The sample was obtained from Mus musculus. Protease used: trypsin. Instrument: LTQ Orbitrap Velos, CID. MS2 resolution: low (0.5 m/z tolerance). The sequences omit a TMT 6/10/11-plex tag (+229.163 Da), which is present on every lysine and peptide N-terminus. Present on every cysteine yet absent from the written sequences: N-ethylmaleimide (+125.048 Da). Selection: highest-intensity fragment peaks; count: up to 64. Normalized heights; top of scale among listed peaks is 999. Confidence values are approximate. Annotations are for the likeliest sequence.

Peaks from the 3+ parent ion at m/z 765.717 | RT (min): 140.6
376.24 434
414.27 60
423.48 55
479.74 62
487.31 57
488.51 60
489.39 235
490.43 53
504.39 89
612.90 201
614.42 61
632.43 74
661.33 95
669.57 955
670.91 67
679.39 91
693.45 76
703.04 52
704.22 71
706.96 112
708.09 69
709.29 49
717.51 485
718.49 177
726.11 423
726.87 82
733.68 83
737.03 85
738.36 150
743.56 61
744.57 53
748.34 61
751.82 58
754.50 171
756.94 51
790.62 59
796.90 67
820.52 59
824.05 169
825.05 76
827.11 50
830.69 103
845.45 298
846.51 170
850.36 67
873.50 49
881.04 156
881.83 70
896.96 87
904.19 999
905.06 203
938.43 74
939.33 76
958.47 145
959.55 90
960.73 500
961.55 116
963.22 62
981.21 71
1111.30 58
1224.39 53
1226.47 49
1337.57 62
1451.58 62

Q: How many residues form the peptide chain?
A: Residue count: 13.

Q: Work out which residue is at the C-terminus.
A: K, lysine.

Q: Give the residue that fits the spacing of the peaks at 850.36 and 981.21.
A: The observed gap, 130.85, agrees with the residue mass of methionine (M), 131.04.

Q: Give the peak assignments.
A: 376.24 y1, 489.39 y2, 717.51 y3, 845.45 y4, 958.47 y5, 479.74 y5^2+, 850.36 b4, 981.21 b5, 1224.39 b7, 612.90 b7^2+, 1337.57 b8, 669.57 b8^2+, 726.11 b9^2+, 904.19 b11^2+, 960.73 b12^2+, 490.43 y2 13C, 718.49 y3 13C, 846.51 y4 13C, 959.55 y5 13C

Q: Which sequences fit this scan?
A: CDNYMENLLQCIK 99%